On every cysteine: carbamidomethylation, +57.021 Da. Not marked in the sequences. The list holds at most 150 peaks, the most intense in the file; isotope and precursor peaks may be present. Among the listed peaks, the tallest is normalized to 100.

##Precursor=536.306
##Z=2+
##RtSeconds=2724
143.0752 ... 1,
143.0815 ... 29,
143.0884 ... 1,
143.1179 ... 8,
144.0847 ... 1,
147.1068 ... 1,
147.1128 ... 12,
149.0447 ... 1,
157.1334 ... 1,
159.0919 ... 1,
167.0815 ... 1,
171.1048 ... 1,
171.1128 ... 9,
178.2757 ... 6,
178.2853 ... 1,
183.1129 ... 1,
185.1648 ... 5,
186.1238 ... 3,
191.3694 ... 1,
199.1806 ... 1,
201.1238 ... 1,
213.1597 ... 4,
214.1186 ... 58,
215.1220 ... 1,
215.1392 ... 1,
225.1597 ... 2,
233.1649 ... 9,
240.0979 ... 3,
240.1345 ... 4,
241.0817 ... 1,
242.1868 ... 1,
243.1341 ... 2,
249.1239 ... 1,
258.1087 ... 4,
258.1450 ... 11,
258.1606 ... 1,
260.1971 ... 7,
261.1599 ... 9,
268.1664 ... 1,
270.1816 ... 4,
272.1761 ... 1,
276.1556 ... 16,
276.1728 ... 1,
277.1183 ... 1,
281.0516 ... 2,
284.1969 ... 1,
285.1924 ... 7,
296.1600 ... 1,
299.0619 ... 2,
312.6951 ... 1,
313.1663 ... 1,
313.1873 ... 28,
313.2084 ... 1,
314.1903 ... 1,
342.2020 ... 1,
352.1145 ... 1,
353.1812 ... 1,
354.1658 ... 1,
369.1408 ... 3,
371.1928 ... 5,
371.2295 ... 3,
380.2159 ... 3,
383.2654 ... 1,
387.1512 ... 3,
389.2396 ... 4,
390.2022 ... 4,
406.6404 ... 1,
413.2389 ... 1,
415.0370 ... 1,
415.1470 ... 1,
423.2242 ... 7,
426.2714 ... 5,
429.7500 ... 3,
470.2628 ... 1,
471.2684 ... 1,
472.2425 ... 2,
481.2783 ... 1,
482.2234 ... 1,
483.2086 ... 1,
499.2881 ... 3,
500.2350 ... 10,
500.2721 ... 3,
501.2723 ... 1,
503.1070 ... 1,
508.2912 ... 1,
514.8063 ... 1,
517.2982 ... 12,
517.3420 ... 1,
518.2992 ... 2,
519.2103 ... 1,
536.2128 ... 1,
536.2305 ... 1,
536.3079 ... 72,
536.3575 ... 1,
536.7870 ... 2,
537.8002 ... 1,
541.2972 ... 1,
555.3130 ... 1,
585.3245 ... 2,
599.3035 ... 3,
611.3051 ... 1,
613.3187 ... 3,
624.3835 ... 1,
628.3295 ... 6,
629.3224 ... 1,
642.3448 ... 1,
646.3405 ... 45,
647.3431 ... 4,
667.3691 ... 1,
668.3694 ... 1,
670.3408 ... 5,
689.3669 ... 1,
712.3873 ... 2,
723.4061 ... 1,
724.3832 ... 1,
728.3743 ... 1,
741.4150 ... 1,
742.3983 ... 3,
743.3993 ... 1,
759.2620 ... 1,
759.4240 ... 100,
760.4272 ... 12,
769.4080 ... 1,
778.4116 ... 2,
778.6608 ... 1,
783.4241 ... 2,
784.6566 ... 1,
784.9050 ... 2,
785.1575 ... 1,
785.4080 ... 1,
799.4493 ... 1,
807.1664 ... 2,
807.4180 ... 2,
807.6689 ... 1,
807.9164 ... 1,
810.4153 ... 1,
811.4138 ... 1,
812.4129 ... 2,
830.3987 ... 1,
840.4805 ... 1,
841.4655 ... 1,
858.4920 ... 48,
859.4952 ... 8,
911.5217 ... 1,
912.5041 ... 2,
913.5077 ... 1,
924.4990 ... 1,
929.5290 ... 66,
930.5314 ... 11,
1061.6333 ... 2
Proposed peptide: [Carbamyl]-VAVLEQEIK (likely, 75%); else something else (unlikely, 25%)
Neutral mass: 1070.597 Da
Assigned peaks:
b1: 143.0815
int. AV-CO: 143.1179
b1 isotope: 144.0847
y1: 147.1128
int. AV: 171.1128
int. VL-CO: 185.1648
a2: 186.1238
int. VL: 213.1597
b2: 214.1186
b2 isotope: 215.1220
int. LE-CO: 215.1392
int. EQ-H2O: 240.0979
y2-H2O: 242.1868
int. LE: 243.1341
int. EQ: 258.1087
y2: 260.1971
int. AVL: 284.1969
a3: 285.1924
b3: 313.1873
b3 isotope: 314.1903
int. VLE: 342.2020
int. LEQ-H2O: 353.1812
int. EQE-H2O: 369.1408
int. LEQ: 371.1928
y3-H2O: 371.2295
y6 2+: 380.2159
int. EQE: 387.1512
y3: 389.2396
int. AVLE: 413.2389
b4: 426.2714
y7 2+: 429.7500
int. VLEQ: 470.2628
y4-H2O: 499.2881
int. LEQE: 500.2350
y4-NH3: 500.2721
y4-NH3 isotope: 501.2723
y4: 517.2982
y4 isotope: 518.2992
precursor 2+: 536.3079
b5: 555.3130
y5-H2O: 628.3295
y5: 646.3405
y5 isotope: 647.3431
y6-H2O: 741.4150
y6-NH3: 742.3983
y6-NH3 isotope: 743.3993
y6: 759.4240
y6 isotope: 760.4272
b7: 812.4129
y7-H2O: 840.4805
y7-NH3: 841.4655
y7: 858.4920
y7 isotope: 859.4952
y8-H2O: 911.5217
y8-NH3: 912.5041
y8-NH3 isotope: 913.5077
y8: 929.5290
y8 isotope: 930.5314

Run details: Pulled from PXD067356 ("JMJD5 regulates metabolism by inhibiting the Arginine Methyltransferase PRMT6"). Species listed for the study: Homo sapiens and Mus musculus. Sample details: genotype: JMJD5 wild type. The enzyme used for digestion was trypsin. Peptides were fragmented with HCD and the spectra were recorded on Orbitrap Fusion Lumos.